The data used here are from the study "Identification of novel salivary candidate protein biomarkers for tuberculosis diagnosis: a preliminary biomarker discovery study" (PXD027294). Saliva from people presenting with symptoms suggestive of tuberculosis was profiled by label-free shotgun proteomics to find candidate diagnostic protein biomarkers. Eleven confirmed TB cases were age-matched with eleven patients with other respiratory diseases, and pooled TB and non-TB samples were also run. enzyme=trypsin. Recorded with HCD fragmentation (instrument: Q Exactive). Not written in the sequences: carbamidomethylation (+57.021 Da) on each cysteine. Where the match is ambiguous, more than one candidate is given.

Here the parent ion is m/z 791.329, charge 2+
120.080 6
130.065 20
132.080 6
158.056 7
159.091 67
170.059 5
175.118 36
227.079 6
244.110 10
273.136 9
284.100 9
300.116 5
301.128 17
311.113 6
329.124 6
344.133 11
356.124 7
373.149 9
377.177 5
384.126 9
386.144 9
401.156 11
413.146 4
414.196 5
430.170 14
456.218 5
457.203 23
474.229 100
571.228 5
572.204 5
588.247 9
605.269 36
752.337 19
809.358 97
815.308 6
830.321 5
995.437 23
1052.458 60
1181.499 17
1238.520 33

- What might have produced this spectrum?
  (+43.01)-NWGEGWGFMPSDR
ID confidence: fairly confident, 90%

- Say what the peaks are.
  imm F at 120.080 | b1 at 158.056 | imm W at 159.091 | y1 at 175.118 | internal PSD at 300.116 | internal GWG at 301.128 | b2 at 344.133 | internal WGE at 373.149 | y3 at 377.177 | b3-NH3 at 384.126 | b3 at 401.156 | internal WGEG at 430.170 | y4-H2O at 456.218 | y4-NH3 at 457.203 | y4 at 474.229 | y5-NH3 at 588.247 | y5 at 605.269 | y6 at 752.337 | y7 at 809.358 | b7 at 830.321 | y8 at 995.437 | y9 at 1052.458 | y10 at 1181.499 | y11 at 1238.520

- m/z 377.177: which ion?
  That's y3 at m/z 377.177, in other words the last 3 residues (SDR), charge 1+.

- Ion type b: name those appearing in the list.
  b1, b2, b3 and b7.

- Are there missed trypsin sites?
  Missed sites: 0.